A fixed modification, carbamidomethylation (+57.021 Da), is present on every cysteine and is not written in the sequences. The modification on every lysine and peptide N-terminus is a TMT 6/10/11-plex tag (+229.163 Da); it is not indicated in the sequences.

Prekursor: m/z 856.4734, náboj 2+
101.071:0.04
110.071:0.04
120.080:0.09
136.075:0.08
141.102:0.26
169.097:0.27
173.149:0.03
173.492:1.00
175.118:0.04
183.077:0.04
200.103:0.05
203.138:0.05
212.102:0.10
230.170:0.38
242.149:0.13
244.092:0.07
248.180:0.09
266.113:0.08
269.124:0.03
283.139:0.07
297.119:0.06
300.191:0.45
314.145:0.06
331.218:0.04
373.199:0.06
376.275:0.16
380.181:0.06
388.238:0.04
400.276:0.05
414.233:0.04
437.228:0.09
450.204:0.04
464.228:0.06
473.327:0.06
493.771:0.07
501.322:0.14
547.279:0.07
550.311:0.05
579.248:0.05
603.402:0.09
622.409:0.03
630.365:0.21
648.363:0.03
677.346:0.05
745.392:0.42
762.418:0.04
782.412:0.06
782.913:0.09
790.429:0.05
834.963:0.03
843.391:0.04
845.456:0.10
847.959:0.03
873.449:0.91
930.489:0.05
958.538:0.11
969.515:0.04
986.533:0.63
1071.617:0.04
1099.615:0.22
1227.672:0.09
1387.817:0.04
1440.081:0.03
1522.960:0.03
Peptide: GTLEDQIIQANPAL
Match probability: 0.98
Mass error: -1.9 ppm; Matched intensity: 62%; Bonds covered: 11 of 13; Observed mass: 1710.932 Da
Peak identities: b6 (873.449); b7 (986.533); y3 (300.191); b5 (745.392); tag ion (230.170); internal PA (169.097); internal PA-28 (141.102); b8 (1099.615); b4 (630.365); b3 (501.322); internal QI (242.149); a7 (958.538); internal NP (212.102); a6 (845.456); b9 (1227.672); internal DQ (244.092); internal ANP (283.139); a3 (473.327); internal QAN (314.145); internal QA (200.103); y2 (203.138); b2 (388.238); Imm-Q (101.071); a8 (1071.617); y4 (414.233); b7-17 (969.515); parent-17^2+ (847.959)

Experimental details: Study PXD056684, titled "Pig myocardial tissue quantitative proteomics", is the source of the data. Taxonomy: Sus scrofa domesticus. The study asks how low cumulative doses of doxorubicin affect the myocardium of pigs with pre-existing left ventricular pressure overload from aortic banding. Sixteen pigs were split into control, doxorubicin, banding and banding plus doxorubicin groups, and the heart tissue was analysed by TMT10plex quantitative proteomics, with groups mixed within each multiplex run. Conditions of this sample: strain: Large White; material: myocardial tissue. Protein digestion was performed with trypsin. Precursors were fragmented using HCD; instrument: Orbitrap Fusion.